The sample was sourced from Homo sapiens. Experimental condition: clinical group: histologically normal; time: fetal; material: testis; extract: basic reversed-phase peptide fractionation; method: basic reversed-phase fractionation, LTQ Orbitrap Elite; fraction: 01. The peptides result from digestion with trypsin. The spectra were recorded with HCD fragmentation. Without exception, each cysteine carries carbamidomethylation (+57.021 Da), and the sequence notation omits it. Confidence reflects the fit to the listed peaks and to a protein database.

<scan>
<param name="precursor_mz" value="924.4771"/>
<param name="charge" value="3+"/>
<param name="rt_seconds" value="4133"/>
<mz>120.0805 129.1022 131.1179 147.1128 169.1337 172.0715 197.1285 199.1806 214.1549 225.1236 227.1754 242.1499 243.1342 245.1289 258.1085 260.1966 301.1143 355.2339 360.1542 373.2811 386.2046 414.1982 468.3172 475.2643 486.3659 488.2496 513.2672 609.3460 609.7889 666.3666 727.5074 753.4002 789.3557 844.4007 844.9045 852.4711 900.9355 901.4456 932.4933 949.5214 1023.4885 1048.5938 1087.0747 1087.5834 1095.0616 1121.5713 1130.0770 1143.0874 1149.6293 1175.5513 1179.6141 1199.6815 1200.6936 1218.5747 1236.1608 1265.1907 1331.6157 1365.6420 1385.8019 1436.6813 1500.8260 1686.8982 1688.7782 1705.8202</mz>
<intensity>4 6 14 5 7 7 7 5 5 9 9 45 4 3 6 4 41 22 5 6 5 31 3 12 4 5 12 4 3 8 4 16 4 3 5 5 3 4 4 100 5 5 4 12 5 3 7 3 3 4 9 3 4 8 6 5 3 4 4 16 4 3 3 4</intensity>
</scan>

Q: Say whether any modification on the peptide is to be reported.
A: Yes, the peptide has carbamylation on the N-terminus.

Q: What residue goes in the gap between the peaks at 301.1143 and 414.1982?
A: Spacing 113.0839 -> leucine or isoleucine (L/I), residue mass 113.0841.

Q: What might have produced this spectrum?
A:
1. [Carbamyl]-GAEIVADTFRDFAVSTVPVSGPSHLR [high, 99%]

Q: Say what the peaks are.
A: F immonium = 120.0805; int VP-CO = 169.1337; b2 = 172.0715; int VP = 197.1285; int EI-H2O = 225.1236; int EI = 243.1342; b3 = 301.1143; a4 = 386.2046; b4 = 414.1982; y9^2 = 475.2643; b5 = 513.2672; y5 = 609.3460; b11^2 = 609.7889; y6 = 666.3666; y7 = 753.4002; y8 = 852.4711; y9-NH3 = 932.4933; y9 = 949.5214; y10 = 1048.5938; y21^2 = 1130.0770; y11 = 1149.6293; y22^2 = 1179.6141; b11 = 1218.5747; y23^2 = 1236.1608; b12 = 1365.6420; b13 = 1436.6813; b16-H2O = 1705.8202
Further peaks fit a co-eluting peptide: LQLLEPFDKWDGKDLEDLQILIK [z=3] - y1 = 147.1128; b2 = 242.1499; y2 = 260.1966; b3 = 355.2339; y3 = 373.2811; b4 = 468.3172; y4 = 486.3659; y6 = 727.5074; y10 = 1199.6815